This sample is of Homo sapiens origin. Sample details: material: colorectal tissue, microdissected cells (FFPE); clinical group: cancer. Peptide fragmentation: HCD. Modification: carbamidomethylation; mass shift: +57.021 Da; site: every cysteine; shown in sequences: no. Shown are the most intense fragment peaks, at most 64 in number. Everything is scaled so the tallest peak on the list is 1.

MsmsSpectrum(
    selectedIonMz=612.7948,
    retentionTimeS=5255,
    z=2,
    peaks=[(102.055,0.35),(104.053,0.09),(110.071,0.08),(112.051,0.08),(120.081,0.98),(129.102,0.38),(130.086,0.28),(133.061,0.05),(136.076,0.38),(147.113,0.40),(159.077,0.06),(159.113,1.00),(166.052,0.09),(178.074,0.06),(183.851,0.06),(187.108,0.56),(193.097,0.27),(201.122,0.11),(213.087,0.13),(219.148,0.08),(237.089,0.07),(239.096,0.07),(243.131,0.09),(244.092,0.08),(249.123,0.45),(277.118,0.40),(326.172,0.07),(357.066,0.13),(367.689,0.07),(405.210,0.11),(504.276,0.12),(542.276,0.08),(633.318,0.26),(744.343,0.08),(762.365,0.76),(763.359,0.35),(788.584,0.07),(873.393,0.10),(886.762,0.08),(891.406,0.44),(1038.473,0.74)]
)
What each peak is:
- 159.113: a2
- 120.081: imm(F)
- 762.365: y6
- 1038.473: y8
- 187.108: b2
- 249.123: internal FE-CO
- 891.406: y7
- 277.118: internal FE
- 102.055: y1-H2O
- 633.318: y5
- 504.276: y4
- 405.210: y3
- 873.393: y7-H2O
Top hit: SVFEEEVRET
Estimated confidence: almost certain
Other contenders: none
PTMs: none
Bonds covered: 6 of 9
Measured neutral mass: 1223.575 Da
Residues the ladder does not order: S1-V2, R8-T10